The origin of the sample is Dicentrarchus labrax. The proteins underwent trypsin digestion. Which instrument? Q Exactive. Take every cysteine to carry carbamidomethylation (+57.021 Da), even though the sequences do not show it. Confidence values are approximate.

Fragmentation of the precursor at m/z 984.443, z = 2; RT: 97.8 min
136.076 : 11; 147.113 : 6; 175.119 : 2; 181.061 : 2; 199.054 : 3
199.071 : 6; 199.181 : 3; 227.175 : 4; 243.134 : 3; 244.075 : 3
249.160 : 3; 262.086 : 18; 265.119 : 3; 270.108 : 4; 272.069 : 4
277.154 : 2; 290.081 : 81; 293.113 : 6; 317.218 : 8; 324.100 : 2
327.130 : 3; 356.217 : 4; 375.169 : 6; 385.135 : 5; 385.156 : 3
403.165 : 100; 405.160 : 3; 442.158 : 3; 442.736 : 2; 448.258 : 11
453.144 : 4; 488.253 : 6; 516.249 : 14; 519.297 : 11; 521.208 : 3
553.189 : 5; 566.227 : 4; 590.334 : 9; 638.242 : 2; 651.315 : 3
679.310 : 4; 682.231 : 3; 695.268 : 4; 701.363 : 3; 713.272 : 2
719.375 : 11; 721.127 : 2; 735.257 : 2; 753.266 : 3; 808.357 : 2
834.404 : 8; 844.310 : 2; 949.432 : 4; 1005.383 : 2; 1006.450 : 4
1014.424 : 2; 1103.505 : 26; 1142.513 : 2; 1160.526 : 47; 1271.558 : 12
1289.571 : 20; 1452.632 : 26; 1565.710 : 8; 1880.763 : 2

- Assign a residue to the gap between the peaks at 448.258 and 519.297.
  The residue mass of alanine (A) is 71.037, which matches the gap of 71.039.

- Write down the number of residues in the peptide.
  18 residues long.

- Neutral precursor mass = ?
  In daltons, 1966.871, from (m/z − 1.00728) × 2.

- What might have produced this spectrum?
  * CELLYEGPGDDEAAMGIK - 0.99

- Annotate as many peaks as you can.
  - 136.08: Y immonium
- 147.11: y1
- 199.18: LL-CO internal
- 227.18: LL internal
- 243.13: EL internal
- 249.16: LY-CO internal
- 262.09: a2
- 265.12: YE-CO internal
- 270.11: PGD internal
- 272.07: b2-H2O
- 277.15: LY internal
- 290.08: b2
- 293.11: YE internal
- 317.22: y3
- 327.13: GPGD internal
- 356.22: ELL internal
- 375.17: a3
- 385.14: PGDD internal
- 385.16: b3-H2O
- 403.17: b3
- 448.26: y4
- 488.25: a4
- 516.25: b4
- 519.30: y5
- 590.33: y6
- 651.32: a5
- 679.31: b5
- 701.36: y7-H2O
- 719.38: y7
- 808.36: b6
- 834.40: y8
- 949.43: y9
- 1006.45: y10
- 1103.51: y11
- 1142.51: y12-H2O
- 1160.53: y12
- 1271.56: y13-H2O
- 1289.57: y13
- 1452.63: y14
- 1565.71: y15

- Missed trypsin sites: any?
  Missed sites: 0.

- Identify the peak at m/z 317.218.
  Peak at m/z 317.218, assigned y3: the last 3 residues (GIK), charge 1+.

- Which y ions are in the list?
  y1, y3, y4, y5, y6, y7, y8, y9, y10, y11, y12, y13, y14 and y15.